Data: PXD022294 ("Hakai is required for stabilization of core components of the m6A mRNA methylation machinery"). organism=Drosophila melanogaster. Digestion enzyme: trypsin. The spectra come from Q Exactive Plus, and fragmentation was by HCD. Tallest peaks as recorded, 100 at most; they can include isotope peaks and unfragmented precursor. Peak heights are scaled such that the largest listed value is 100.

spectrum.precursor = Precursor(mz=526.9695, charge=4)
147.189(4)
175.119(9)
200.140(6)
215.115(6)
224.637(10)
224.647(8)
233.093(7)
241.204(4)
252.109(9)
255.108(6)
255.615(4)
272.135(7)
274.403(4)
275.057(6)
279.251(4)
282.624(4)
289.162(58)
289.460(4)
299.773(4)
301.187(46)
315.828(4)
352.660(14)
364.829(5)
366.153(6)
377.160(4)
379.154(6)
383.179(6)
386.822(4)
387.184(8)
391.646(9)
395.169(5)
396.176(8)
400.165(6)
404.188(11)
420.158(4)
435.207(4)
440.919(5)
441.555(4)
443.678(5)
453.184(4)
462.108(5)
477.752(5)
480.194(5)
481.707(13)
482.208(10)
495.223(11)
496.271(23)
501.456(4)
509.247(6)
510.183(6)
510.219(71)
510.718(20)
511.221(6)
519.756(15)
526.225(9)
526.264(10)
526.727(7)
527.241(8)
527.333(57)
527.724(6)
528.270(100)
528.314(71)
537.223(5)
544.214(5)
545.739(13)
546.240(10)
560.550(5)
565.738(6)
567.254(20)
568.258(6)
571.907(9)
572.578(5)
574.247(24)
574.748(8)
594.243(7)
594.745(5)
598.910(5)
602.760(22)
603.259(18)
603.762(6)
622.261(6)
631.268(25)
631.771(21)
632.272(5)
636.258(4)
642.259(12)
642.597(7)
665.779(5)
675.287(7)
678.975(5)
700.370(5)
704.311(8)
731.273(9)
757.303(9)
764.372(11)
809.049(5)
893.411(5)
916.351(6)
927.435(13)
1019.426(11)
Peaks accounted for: [(175.119, "y1 +R"), (289.162, "y2 +N"), (404.188, "y3 +D"), (567.254, "y4 +Y"), (704.311, "y5 +H"), (352.660, "y5^2"), (396.176, "y6^2 +S"), (481.707, "y8^2 +GN"), (1019.426, "y9 +G"), (510.219, "y9^2"), (545.739, "y10^2 +A"), (574.247, "y11^2 +G"), (602.760, "y12^2 +G"), (631.268, "y13^2 +G"), (571.907, "y17^3"), (757.303, "b6"), (379.154, "b6^2"), (272.135, "y2-17"), (537.223, "y10-17^2"), (565.738, "y11-17^2"), (594.243, "y12-17^2"), (622.261, "y13-18^2"), (665.779, "y14-18^2"), (252.109, "internal-NH"), (366.153, "internal-NNH"), (453.184, "internal-HNNS"), (480.194, "internal-NNHN"), (482.208, "y8^2 M+1"), (510.718, "y9^2 M+1"), (511.221, "y9^2 M+2"), (546.240, "y10^2 M+1"), (568.258, "y4 M+1"), (574.748, "y11^2 M+1"), (594.745, "y12-17^2 M+1"), (603.259, "y12^2 M+1"), (603.762, "y12^2 M+2"), (631.771, "y13^2 M+1"), (632.272, "y13^2 M+2")]
Potential peptides: {"YNNHNNSGGGAGGNSHYDNR": "confident, 99%"}
Modifications: none
Monoisotopic mass: 2103.8492 Da
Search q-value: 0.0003
Observed mass: 2103.849 Da
Residues whose order the peaks leave open: Y1-N3, H4-N6, G13-N14